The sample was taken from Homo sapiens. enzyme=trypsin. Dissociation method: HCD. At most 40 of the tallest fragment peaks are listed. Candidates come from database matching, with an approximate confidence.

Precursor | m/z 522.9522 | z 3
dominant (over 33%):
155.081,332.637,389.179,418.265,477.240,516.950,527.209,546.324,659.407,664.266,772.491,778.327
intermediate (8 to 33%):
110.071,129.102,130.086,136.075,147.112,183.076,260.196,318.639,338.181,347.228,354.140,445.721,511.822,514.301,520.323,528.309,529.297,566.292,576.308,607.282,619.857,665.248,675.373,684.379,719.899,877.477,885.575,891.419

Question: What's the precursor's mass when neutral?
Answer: Applying (m/z − 1.00728) × 3 yields 1565.835 Da.

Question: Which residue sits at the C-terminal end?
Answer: Lysine (K).

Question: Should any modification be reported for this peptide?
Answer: No, none to report.

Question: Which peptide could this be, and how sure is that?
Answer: QAETDHLILQASLK
How sure: 99%

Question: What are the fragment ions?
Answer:
110.07 immonium H
129.10 y1-H2O
130.09 y1-NH3
147.11 y1
183.08 b2-NH3
260.20 y2
332.64 b6-H2O++
347.23 y3
354.14 TDH internal
389.18 b7-H2O++
418.27 y4
445.72 b8-H2O++
511.82 y9++
516.95 prec-H2O+++
527.21 b5-H2O
528.31 y5-H2O
529.30 y5-NH3
546.32 y5
566.29 b10-H2O++
619.86 y11++
659.41 y6
664.27 b6-H2O
665.25 b6-NH3
675.37 y12-H2O++
684.38 y12++
719.90 y13++
772.49 y7
885.58 y8
891.42 b8-NH3